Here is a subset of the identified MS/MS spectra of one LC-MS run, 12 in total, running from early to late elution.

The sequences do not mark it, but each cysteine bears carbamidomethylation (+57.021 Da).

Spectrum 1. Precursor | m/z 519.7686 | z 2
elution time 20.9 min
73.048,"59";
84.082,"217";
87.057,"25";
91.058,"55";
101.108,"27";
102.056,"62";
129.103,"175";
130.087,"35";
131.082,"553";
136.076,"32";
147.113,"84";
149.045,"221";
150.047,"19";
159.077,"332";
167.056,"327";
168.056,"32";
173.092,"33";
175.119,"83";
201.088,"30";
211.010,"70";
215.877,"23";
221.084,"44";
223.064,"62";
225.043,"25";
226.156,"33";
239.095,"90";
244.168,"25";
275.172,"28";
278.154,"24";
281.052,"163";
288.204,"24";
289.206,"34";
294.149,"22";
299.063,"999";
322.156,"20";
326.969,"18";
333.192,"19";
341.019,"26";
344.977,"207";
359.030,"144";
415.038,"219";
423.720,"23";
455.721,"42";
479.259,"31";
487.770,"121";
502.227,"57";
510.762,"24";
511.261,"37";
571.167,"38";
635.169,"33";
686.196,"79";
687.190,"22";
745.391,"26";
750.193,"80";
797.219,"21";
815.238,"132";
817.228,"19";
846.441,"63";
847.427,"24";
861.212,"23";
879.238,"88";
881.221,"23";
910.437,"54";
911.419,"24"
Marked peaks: {"147.113": "y1 +K", "294.149": "y2 +M[Oxidation]", "910.437": "y8", "455.721": "y8++", "226.156": "b2 +KP", "745.391": "b7", "129.103": "y1-H2O", "130.087": "y1-NH3", "846.441": "y8-CH4SO", "423.720": "y8-CH4SO++", "101.108": "a1", "487.770": "precursor-CH4SO++", "510.762": "precursor-H2O++", "511.261": "precursor-NH3++", "84.082": "immonium K-NH3", "102.056": "immonium E"}
Top candidate: KPETFAAM[Oxidation]K
ID confidence: 90%
Runners-up: none in contention

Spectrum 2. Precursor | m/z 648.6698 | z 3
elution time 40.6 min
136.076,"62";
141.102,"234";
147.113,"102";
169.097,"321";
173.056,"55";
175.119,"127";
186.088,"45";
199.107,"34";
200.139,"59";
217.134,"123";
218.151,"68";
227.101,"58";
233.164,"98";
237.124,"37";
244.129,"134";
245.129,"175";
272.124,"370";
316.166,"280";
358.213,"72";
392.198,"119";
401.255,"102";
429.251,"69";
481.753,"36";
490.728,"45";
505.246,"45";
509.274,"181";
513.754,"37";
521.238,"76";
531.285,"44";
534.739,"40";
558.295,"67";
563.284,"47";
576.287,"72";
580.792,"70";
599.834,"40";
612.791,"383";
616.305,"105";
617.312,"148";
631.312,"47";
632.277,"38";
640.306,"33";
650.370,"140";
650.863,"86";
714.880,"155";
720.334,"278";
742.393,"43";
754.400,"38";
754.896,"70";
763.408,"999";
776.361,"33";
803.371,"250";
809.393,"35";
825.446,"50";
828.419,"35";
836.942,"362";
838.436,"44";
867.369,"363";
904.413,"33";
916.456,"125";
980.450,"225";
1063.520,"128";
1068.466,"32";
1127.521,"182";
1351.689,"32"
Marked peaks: {"175.119": "y1 +R", "599.834": "y11++", "714.880": "y13++ +ET", "763.408": "y14++ +P", "836.942": "y15++ +F", "558.295": "y15+++", "173.056": "b2 +DG", "272.124": "b3 +V", "754.400": "y14-H2O++", "754.896": "y14-NH3++", "244.129": "a3"}
Top candidate: DGVFPETSNEGRVPVGKR
ID confidence: 90%
Runners-up: none in contention

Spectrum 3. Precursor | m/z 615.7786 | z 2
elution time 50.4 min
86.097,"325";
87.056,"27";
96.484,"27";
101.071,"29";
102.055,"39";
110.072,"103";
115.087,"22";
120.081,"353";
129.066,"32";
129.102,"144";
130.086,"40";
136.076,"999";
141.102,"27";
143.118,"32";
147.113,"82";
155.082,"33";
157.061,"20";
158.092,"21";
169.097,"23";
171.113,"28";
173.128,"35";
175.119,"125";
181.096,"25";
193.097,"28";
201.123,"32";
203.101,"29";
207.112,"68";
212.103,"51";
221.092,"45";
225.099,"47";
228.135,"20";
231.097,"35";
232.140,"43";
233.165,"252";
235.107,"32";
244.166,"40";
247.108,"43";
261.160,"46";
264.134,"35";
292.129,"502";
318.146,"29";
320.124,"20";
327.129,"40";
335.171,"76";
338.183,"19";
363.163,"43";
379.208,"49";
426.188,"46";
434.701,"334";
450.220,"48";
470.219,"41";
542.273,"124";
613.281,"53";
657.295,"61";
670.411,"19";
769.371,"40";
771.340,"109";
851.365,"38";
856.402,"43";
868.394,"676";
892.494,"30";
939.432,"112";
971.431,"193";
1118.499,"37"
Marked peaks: {"175.119": "y1 +R", "232.140": "y2 +G", "379.208": "y3 +F", "542.273": "y4 +Y", "657.295": "y5 +D", "771.340": "y6 +N", "868.394": "y7 +P", "434.701": "y7++", "939.432": "y8 +A", "470.219": "y8++", "129.066": "b2 +AG", "292.129": "b3 +Y", "363.163": "b4 +A", "158.092": "y1-NH3", "851.365": "y7-NH3", "426.188": "y7-NH3++", "101.071": "a2", "264.134": "a3", "335.171": "a4", "141.102": "int AP-CO", "169.097": "int AP", "193.097": "int GY-CO", "207.112": "int YA-CO", "212.103": "int PN", "221.092": "int GY", "235.107": "int YA", "327.129": "int PND", "87.056": "immonium N", "120.081": "immonium F", "136.076": "immonium Y"}
Top candidate: AGYAPNDYFGR
ID confidence: 99%
Runners-up: none in contention

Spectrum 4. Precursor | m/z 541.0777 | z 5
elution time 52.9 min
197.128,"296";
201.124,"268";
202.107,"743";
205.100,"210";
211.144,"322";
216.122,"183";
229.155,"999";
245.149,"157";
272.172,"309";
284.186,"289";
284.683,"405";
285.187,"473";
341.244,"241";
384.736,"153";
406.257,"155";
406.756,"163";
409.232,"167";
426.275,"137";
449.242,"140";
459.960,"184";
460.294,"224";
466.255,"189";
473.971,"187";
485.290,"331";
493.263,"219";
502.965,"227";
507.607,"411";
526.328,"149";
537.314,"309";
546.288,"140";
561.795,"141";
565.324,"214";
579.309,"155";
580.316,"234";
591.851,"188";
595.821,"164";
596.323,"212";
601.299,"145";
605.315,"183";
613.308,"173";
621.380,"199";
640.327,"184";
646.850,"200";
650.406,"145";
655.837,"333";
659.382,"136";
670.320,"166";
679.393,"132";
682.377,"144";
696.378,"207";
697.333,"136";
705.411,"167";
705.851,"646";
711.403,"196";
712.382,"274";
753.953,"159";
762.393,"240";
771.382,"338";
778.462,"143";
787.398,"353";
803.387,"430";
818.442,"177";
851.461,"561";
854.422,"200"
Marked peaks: {"493.263": "y8++", "579.309": "y10++ +TA", "803.387": "y14++", "601.299": "y16+++ +PV", "640.327": "b6", "787.398": "b7 +F", "771.382": "y14-CH4SO++"}
Top candidate: ADKPVEFLPVTAEM[Oxidation]TATSLHSERR
ID confidence: 90%
Runners-up: none in contention

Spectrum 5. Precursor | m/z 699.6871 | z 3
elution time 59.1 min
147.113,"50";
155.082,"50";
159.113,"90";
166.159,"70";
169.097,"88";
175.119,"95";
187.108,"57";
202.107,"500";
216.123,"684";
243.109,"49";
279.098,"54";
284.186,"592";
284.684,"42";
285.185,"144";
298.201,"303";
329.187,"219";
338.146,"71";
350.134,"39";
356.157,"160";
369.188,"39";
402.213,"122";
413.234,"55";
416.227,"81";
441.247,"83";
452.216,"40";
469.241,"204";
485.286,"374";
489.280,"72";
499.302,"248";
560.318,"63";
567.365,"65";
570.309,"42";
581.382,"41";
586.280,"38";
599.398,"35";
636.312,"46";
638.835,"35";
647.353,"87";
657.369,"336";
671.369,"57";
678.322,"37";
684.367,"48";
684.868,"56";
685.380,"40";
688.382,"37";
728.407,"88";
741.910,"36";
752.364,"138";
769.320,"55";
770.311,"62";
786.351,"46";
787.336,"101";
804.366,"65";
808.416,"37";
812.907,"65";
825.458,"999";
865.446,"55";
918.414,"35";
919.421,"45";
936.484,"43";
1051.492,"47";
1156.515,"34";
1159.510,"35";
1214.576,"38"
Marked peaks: {"175.119": "y1 +R", "489.280": "y5", "560.318": "y6 +A", "657.369": "y7 +P", "329.187": "y7++", "728.407": "y8 +A", "825.458": "y9 +P", "413.234": "y9++", "570.309": "y12++ +SNL", "647.353": "y14++ +PG", "243.109": "b3 +GAN", "804.366": "b8", "1159.510": "b12", "638.835": "y14-NH3++", "786.351": "b8-H2O", "787.336": "b8-NH3", "356.157": "int PGSN", "469.241": "int PGSNL"}
Top candidate: GANFNNSVPGSNLPAPAGVASR
ID confidence: 90%
Runners-up: none in contention

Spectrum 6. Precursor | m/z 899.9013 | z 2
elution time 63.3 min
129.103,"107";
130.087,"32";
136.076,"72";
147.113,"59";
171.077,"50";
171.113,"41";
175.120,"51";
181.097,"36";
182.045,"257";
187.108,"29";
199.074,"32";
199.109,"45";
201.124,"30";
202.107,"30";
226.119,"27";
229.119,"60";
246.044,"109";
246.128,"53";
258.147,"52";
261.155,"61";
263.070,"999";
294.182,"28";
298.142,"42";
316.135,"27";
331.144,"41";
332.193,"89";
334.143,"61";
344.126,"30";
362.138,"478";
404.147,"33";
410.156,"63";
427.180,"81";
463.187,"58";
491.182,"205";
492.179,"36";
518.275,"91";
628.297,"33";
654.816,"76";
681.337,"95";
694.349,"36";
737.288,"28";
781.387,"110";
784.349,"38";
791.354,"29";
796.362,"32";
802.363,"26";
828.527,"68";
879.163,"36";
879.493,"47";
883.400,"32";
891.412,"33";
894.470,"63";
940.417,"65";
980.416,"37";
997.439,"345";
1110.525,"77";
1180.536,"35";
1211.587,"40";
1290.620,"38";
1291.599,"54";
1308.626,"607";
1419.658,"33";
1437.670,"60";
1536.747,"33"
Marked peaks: {"147.113": "y1 +K", "261.155": "y2 +N", "332.193": "y3 +A", "518.275": "y4 +W", "681.337": "y5 +Y", "796.362": "y6 +D", "883.400": "y7 +S", "940.417": "y8 +G", "997.439": "y9 +G", "1110.525": "y10 +I", "1308.626": "y12 +PT", "654.816": "y12++", "1437.670": "y13 +E", "1536.747": "y14 +V", "263.070": "b2 +DM[Oxidation]", "362.138": "b3 +V", "491.182": "b4 +E", "802.363": "b7 +PTI", "129.103": "y1-H2O", "130.087": "y1-NH3", "980.416": "y9-NH3", "1290.620": "y12-H2O", "1291.599": "y12-NH3", "1419.658": "y13-H2O", "199.074": "b2-CH4SO", "298.142": "b3-CH4SO", "344.126": "b3-H2O", "427.180": "b4-CH4SO", "784.349": "b7-H2O", "334.143": "a3", "463.187": "a4", "171.113": "int IG", "181.097": "int PT-H2O", "199.109": "int PT", "201.124": "int VE-CO", "229.119": "int VE", "136.076": "immonium Y"}
Top candidate: DM[Oxidation]VEPTIGGSDYWANK
ID confidence: 99%
Runners-up: none in contention

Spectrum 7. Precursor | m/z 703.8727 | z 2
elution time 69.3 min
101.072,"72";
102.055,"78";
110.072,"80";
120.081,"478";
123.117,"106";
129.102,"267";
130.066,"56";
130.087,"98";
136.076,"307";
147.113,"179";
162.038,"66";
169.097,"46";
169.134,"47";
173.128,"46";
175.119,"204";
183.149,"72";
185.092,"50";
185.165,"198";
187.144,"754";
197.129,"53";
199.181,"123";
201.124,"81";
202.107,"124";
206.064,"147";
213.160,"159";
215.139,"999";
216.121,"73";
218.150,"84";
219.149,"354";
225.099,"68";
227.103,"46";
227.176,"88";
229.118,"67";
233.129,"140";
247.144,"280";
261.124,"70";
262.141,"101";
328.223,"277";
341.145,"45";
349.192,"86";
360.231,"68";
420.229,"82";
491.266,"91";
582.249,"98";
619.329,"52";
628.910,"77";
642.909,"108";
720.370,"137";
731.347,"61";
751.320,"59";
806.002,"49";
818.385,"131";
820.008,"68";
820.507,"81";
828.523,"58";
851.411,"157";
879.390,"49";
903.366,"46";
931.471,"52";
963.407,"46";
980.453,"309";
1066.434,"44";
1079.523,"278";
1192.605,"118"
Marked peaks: {"147.113": "y1 +K", "218.150": "y2 +A", "349.192": "y3 +M", "420.229": "y4 +A", "491.266": "y5 +A", "619.329": "y6 +Q", "720.370": "y7 +T", "851.411": "y8 +M", "980.453": "y9 +E", "1079.523": "y10 +V", "1192.605": "y11 +I", "215.139": "b2 +TL", "328.223": "b3 +I", "129.102": "y1-H2O", "130.087": "y1-NH3", "201.124": "y2-NH3", "197.129": "b2-H2O", "187.144": "a2", "185.165": "int IV-CO", "199.181": "int LI-CO", "213.160": "int IV", "227.176": "int LI", "229.118": "int VE", "101.072": "immonium Q", "102.055": "immonium E"}
Top candidate: TLIVEMTQAAMAK
ID confidence: 99%
Runners-up: none in contention

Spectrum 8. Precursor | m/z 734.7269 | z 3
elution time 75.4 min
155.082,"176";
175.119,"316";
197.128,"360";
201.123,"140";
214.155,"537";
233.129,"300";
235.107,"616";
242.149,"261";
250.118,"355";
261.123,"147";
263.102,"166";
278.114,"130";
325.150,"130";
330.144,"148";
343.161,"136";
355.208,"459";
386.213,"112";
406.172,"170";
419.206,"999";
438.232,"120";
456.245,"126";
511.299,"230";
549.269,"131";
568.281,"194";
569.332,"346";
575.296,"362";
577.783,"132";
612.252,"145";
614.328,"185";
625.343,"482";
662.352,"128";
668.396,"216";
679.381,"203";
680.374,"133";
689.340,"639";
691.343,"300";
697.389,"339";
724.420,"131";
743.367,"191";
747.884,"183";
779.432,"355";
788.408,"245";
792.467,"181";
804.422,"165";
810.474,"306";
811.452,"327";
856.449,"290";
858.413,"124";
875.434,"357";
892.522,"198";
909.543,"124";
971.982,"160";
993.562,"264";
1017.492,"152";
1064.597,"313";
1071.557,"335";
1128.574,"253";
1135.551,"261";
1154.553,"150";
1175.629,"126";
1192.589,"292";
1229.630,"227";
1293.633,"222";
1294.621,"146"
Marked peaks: {"175.119": "y1 +R", "419.206": "y3 +PM[Oxidation]", "575.296": "y5 +GV", "689.340": "y6 +N", "788.408": "y7 +V", "875.434": "y8 +S", "438.232": "y8++", "1135.551": "y10 +PY", "568.281": "y10++", "1192.589": "y11 +G", "1293.633": "y12 +T", "242.149": "b2 +QL", "697.389": "b7", "810.474": "b8 +L", "909.543": "b9 +V", "355.208": "y3-CH4SO", "511.299": "y5-CH4SO", "625.343": "y6-CH4SO", "858.413": "y8-NH3", "1071.557": "y10-CH4SO", "1128.574": "y11-CH4SO", "1229.630": "y12-CH4SO", "679.381": "b7-H2O", "680.374": "b7-NH3", "792.467": "b8-H2O", "892.522": "b9-NH3", "993.562": "b10-NH3", "214.155": "a2", "155.082": "int GP", "197.128": "int VP", "201.123": "int VT", "233.129": "int PY-CO", "261.123": "int PY", "343.161": "int PSGT", "456.245": "int PSGTL", "569.332": "int PSGTLL"}
Top candidate: QLPSGTLLVTGPYSVNGVPM[Oxidation]R
ID confidence: 99%
Runners-up: none in contention

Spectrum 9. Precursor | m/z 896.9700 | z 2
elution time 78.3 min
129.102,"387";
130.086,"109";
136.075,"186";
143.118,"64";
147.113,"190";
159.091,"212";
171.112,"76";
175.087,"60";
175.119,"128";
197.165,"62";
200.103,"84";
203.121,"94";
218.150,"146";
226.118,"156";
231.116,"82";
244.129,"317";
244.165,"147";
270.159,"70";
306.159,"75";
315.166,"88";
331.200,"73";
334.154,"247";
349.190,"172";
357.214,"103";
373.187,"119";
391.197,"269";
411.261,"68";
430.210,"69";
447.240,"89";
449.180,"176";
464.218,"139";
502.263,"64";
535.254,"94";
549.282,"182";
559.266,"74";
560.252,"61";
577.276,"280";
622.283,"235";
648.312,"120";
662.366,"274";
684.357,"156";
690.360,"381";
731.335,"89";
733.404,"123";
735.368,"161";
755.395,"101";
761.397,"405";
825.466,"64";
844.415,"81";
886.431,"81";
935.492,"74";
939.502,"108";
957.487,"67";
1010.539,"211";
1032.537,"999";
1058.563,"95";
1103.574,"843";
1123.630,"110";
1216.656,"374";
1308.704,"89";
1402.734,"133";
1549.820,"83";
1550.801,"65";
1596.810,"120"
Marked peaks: {"147.113": "y1 +K", "218.150": "y2 +A", "349.190": "y3 +M", "464.218": "y4 +D", "535.254": "y5 +A", "622.283": "y6 +S", "735.368": "y7 +L", "935.492": "y9 +SI", "1032.537": "y10 +P", "1103.574": "y11 +A", "1216.656": "y12 +I", "1402.734": "y13 +W", "1549.820": "y14 +F", "244.129": "b2 +KD", "391.197": "b3 +F", "577.276": "b4 +W", "690.360": "b5 +I", "761.397": "b6 +A", "1058.563": "b9 +PSI", "129.102": "y1-H2O", "130.086": "y1-NH3", "226.118": "b2-H2O", "373.187": "b3-H2O", "559.266": "b4-H2O", "560.252": "b4-NH3", "549.282": "a4", "662.366": "a5", "733.404": "a6", "306.159": "int FW-CO", "334.154": "int FW", "411.261": "int PSIL", "447.240": "int FWI", "449.180": "int DFW", "159.091": "immonium W"}
Top candidate: KDFWIAPSILSADMAK
ID confidence: 99%
Runners-up: none in contention

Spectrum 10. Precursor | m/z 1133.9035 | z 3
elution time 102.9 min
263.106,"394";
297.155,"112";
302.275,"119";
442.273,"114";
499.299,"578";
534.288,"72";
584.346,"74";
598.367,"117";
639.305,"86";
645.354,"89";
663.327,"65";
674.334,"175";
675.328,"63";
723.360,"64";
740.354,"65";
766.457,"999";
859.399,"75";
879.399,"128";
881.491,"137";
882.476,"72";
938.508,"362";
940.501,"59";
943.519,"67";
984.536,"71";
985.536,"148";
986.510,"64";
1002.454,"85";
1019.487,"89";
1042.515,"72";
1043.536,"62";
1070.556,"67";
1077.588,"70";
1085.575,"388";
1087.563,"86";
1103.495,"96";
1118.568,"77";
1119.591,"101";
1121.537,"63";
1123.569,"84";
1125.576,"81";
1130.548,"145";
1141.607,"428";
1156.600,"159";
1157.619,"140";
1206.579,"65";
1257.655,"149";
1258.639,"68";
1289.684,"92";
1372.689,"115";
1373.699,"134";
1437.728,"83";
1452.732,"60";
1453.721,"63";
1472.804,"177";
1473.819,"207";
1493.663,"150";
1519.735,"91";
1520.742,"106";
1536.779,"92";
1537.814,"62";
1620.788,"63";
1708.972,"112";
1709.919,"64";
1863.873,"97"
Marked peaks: {"442.273": "y4", "499.299": "y5 +G", "598.367": "y6 +V", "766.457": "y8 +PA", "881.491": "y9 +D", "938.508": "y10 +G", "1085.575": "y11 +F", "1156.600": "y12 +A", "1257.655": "y13 +T", "1372.689": "y14 +D", "1519.735": "y15 +F", "1620.788": "y16 +T", "1863.873": "y19 +GGE", "674.334": "b6", "985.536": "b9 +PTL", "1141.607": "b11 +GV", "1437.728": "b15", "534.288": "y11-H2O++", "1121.537": "y24-NH3++", "297.155": "int PGAA", "1373.699": "y14 isotope", "1520.742": "y15 isotope"}
Top candidate: AVGWLM[Oxidation]PTLGVPGAAVGGETFDTAFGDPAVGPVAR
ID confidence: 99%
Runners-up: none in contention

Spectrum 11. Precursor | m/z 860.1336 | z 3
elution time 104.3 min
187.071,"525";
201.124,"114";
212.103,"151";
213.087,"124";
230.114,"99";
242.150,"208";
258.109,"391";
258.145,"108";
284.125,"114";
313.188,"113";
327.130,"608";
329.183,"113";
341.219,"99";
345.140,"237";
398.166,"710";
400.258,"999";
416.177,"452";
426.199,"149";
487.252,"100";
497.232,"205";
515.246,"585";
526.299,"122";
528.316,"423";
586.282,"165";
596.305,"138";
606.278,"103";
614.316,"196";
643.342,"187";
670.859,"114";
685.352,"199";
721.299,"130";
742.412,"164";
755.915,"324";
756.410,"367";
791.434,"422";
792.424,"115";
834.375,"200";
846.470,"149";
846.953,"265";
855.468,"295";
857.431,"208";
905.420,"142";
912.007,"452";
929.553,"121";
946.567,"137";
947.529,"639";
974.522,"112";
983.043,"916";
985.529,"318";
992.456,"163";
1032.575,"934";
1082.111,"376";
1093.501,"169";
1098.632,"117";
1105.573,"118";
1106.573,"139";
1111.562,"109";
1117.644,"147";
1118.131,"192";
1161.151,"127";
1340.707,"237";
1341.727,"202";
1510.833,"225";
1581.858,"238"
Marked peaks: {"400.258": "y4", "528.316": "y6 +GA", "643.342": "y7 +D", "742.412": "y8 +V", "857.431": "y9 +D", "985.529": "y10 +K", "1340.707": "y13 +NQI", "670.859": "y13++", "1510.833": "y15 +GI", "755.915": "y15++", "1581.858": "y16 +A", "791.434": "y16++", "855.468": "y17++ +Q", "912.007": "y18++ +L", "947.529": "y19++ +A", "983.043": "y20++ +A", "1032.575": "y21++ +V", "1082.111": "y22++ +V", "1117.644": "y23++ +A", "1161.151": "y24++ +S", "187.071": "b2 +DA", "258.109": "b3 +A", "345.140": "b4 +S", "416.177": "b5 +A", "515.246": "b6 +V", "614.316": "b7 +V", "685.352": "b8 +A", "846.470": "y17-H2O++", "846.953": "y17-NH3++", "974.522": "y20-NH3++", "327.130": "b4-H2O", "398.166": "b5-H2O", "497.232": "b6-H2O", "596.305": "b7-H2O", "230.114": "a3", "487.252": "a6", "242.150": "int LQ", "258.145": "int SAV", "313.188": "int ALQ", "329.183": "int ASAV", "341.219": "int AVVA", "756.410": "y15++ isotope"}
Top candidate: DAASAVVAALQAGINQIKDVDGAPGVK
ID confidence: 99%
Runners-up: none in contention

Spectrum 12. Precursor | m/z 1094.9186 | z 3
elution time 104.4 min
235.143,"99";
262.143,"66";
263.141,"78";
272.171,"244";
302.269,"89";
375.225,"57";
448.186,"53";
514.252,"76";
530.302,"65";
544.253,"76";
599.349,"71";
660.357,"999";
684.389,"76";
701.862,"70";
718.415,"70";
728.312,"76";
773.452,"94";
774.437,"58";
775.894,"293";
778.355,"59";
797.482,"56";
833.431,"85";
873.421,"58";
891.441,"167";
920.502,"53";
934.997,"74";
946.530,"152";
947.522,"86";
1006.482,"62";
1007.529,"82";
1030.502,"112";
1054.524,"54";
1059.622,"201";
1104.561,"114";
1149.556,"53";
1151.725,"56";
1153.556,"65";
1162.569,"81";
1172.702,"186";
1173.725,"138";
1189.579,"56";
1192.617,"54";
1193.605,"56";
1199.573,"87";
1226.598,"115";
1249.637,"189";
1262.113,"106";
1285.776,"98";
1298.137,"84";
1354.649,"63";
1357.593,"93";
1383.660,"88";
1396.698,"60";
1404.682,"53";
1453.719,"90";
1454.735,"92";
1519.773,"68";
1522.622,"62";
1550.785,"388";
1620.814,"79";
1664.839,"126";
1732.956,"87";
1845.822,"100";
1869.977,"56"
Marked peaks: {"262.143": "y2 +DK", "375.225": "y3 +L", "660.357": "y6 +PST", "773.452": "y7 +I", "920.502": "y8 +F", "1007.529": "y9 +S", "1192.617": "y11 +GQ", "1249.637": "y12 +G", "1396.698": "y13 +F", "1453.719": "y14 +G", "1550.785": "y15 +P", "775.894": "y15++", "1664.839": "y16 +N", "263.141": "b2 +YV", "718.415": "b6", "833.431": "b7 +D", "946.530": "b8 +I", "1059.622": "b9 +I", "530.302": "b9++", "1172.702": "b10 +L", "1285.776": "b11 +L", "1732.956": "b15", "1454.735": "b27++", "1869.977": "b17-NH3", "934.997": "b17-H2O++", "235.143": "a2", "448.186": "int M[Oxidation]SVN", "514.252": "int PSTLD", "544.253": "int PGFGGQ"}
Top candidate: YVLDKVDIILLM[Oxidation]SVNPGFGGQSFIPSTLDK
ID confidence: 99%
Runners-up: none in contention

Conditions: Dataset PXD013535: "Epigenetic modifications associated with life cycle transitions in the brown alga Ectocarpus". Material from Ectocarpus siliculosus was analysed. The study surveys histone post-translational modifications in the brown alga Ectocarpus by mass spectrometry of gel-purified histones. It combines this census with ChIP-seq and RNA-seq of sporophyte and gametophyte generations to relate histone marks to generation-biased gene expression. The deposited runs are identification runs. The sample: strain: Ec32; material: histones from isolated nuclei; extract: acid-extracted histones, SDS-PAGE gel band, protease digest. Proteolysis: trypsin. MS instrument: Q Exactive HF-X | fragmentation: HCD.